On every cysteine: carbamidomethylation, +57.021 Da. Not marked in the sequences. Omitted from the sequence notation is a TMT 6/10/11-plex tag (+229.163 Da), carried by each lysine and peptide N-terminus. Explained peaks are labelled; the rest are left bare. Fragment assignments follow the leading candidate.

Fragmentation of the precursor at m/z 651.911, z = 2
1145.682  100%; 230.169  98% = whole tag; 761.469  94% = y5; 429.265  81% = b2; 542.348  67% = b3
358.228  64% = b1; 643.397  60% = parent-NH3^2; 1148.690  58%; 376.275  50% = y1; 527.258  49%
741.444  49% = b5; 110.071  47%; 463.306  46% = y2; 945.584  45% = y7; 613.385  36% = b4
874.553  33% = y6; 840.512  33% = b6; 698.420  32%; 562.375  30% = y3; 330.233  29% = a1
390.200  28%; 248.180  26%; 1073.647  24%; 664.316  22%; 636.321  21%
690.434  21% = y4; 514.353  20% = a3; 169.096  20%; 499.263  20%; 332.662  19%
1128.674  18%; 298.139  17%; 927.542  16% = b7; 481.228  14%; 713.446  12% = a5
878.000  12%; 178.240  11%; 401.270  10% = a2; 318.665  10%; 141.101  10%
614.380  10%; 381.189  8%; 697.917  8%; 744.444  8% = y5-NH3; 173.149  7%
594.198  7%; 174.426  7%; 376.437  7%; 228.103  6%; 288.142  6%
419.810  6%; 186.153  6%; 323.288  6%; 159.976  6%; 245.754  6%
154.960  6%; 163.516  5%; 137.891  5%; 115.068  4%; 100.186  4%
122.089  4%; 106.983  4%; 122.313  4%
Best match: QAIAQVSK (very strong)
PTMs: only the fixed ones | Intensity explained: 57% | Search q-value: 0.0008 | From protein: NADH dehydrogenase [ubiquinone] 1 alpha subcomplex subunit 9, mitochondrial (NDUFA9, A0ABI7ZGA4) | Residues: 156-163 | Organism: Felis catus | Measured neutral mass: 1301.807 Da

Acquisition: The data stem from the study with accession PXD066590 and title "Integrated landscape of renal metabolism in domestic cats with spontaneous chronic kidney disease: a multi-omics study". The sample derives from Felis catus. Sample conditions: material: kidney cortex. Cleaved with trypsin. What were the spectra measured on? Orbitrap Fusion Lumos.